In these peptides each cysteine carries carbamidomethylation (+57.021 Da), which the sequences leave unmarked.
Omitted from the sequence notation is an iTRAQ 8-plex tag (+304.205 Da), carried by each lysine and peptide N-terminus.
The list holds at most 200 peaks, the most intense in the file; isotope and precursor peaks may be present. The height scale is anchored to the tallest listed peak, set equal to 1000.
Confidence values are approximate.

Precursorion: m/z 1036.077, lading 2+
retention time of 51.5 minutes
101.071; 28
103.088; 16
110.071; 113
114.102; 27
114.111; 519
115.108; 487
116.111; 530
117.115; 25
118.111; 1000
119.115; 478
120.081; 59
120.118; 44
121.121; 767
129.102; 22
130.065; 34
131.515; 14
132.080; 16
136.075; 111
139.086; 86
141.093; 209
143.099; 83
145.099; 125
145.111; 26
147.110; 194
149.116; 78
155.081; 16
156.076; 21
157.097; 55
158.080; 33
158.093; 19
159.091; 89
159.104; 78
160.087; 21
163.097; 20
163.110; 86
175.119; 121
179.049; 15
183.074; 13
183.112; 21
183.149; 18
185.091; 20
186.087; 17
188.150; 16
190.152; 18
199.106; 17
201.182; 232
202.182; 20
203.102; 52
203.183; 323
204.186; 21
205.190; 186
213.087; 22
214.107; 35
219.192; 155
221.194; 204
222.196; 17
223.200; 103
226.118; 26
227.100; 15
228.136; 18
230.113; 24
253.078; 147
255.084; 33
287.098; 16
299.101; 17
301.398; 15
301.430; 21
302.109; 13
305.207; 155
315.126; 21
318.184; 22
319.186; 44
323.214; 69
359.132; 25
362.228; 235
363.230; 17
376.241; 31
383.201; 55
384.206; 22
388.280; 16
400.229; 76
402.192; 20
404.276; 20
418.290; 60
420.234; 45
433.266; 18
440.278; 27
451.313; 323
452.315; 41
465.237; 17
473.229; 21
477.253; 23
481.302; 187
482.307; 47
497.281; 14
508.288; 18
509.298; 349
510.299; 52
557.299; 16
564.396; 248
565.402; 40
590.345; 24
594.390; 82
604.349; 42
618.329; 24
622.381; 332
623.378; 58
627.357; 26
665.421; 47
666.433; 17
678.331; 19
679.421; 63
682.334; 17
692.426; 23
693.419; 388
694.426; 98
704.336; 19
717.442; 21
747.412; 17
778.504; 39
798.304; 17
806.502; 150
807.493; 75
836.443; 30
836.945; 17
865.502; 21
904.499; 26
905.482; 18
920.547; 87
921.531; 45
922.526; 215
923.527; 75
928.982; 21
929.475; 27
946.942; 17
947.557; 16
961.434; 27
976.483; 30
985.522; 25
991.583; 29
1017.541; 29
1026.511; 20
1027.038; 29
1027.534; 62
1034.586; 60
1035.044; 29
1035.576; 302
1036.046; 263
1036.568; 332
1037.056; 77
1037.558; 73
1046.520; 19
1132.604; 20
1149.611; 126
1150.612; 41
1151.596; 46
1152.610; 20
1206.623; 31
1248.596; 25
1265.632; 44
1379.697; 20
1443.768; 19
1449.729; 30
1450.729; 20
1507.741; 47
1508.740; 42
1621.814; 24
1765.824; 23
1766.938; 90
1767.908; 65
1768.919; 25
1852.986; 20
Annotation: 451.313 [y1 +K], 564.396 [y2 +L], 679.421 [y3 +D], 865.502 [y4 +W], 922.526 [y5 +G], 1151.596 [y7 +ND], 1265.632 [y8 +N], 1449.729 [y10 +AI], 362.228 [b1 +G], 509.298 [b2 +F], 622.381 [b3 +L], 693.419 [b4 +A], 806.502 [b5 +I], 920.547 [b6 +N], 1149.611 [b8 +ND], 1206.623 [b9 +G], 1507.741 [b11 +WD], 904.499 [y5-H2O], 905.482 [y5-NH3], 1248.596 [y8-NH3], 481.302 [a2], 594.390 [a3], 665.421 [a4], 778.504 [a5], 287.098 [internal-NDG], 359.132 [internal-DGW], 159.091 [Imm-W], 114.102 [tag reporter], 114.111 [tag reporter], 115.108 [tag reporter], 116.111 [tag reporter], 117.115 [tag reporter], 118.111 [tag reporter], 119.115 [tag reporter], 120.118 [tag reporter], 121.121 [tag reporter], 363.230 [b1 13C], 452.315 [y1 13C], 482.307 [a2 13C], 510.299 [b2 13C], 565.402 [y2 13C], 694.426 [b4 13C], 923.527 [y5 13C], 1150.612 [b8 13C], 1152.610 [y7 13C], 1450.729 [y10 13C], 1508.740 [b11 13C]
Possible identities:
  GFLAINNDGWDLK | very strong
Mods: only the fixed ones; Formula: C81[13C]14H147N23[15N]2O26; Calculated monoisotopic mass: 2070.1359 Da; Matched intensity: 54%; Bond coverage: 11 of 12; Neutral mass: 2070.139 Da

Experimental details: The sample was taken from Penaeus vannamei. The sample: material: hepatopancreas; treatment: white spot syndrome virus infection; time: 12 h post infection. The proteins were cleaved with trypsin. The experiment used Q Exactive HF as its mass spectrometer.